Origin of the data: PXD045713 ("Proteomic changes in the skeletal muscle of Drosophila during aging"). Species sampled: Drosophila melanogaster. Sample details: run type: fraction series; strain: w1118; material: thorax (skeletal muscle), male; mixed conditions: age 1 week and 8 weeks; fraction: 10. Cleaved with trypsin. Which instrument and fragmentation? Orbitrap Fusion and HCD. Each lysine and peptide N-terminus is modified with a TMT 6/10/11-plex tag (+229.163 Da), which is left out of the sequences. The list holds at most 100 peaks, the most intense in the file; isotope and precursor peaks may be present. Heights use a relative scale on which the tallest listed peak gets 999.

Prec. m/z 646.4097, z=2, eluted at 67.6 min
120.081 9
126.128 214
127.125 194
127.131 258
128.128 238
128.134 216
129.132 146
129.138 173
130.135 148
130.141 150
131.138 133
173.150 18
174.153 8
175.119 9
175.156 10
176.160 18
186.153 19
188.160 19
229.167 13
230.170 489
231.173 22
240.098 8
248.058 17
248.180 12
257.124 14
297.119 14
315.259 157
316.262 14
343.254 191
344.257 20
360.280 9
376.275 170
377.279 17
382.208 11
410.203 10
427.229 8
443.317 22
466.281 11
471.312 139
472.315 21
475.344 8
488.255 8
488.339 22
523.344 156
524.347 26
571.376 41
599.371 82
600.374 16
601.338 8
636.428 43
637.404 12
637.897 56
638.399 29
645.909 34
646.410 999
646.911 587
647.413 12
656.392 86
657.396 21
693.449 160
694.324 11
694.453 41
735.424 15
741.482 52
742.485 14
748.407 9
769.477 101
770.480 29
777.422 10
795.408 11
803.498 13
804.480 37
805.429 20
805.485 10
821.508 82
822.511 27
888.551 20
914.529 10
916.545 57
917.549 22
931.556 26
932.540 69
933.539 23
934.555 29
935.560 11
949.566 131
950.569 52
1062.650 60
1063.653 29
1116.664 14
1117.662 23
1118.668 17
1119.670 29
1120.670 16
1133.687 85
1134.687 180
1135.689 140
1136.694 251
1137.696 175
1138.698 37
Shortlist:
1) IQQGLFK, 99%
PTMs: only the fixed ones | Chemical formula: C55[13C]8H104N12[15N]2O14 | Precursor error: -1.3 ppm | Intensity explained: 81% | Bond coverage: 6 of 6 | Source protein: Protein clueless (clu, A1ZAB5) | Order not fixed by the main ion series: none
Identified fragments: y1 at 376.275 | y2 at 523.344 | y3 at 636.428 | y4 at 693.449 | y5 at 821.508 | y6 at 949.566 | b1 at 343.254 | b2 at 471.312 | b3 at 599.371 | b4 at 656.392 | b5 at 769.477 | b6 at 916.545 | y5-17 at 804.480 | y6-17 at 932.540 | a1 at 315.259 | a2 at 443.317 | a3 at 571.376 | a5 at 741.482 | a6 at 888.551 | parent-18(2+) at 637.404 | parent-17(2+) at 637.897 | parent(2+) at 646.410 | internal QQ at 257.124 | internal QQGL at 427.229 | imm F at 120.081 | whole tag at 230.170 | tag reporter at 126.128 | tag reporter at 127.125 | tag reporter at 127.131 | tag reporter at 128.128 | tag reporter at 128.134 | tag reporter at 129.132 | tag reporter at 129.138 | tag reporter at 130.135 | tag reporter at 130.141 | tag reporter at 131.138 | whole tag+i at 231.173 | a1+i at 316.262 | b1+i at 344.257 | y1+i at 377.279 | b2+i at 472.315 | y2+i at 524.347 | b3+i at 600.374 | parent-17(2+)+i at 638.399 | parent(2+)+i at 646.911 | parent(2+)+2i at 647.413 | b4+i at 657.396 | y4+i at 694.453 | a5+i at 742.485 | b5+i at 770.480 | y5-17+i at 805.485 | y5+i at 822.511 | b6+i at 917.549 | y6-17+i at 933.539 | y6+i at 950.569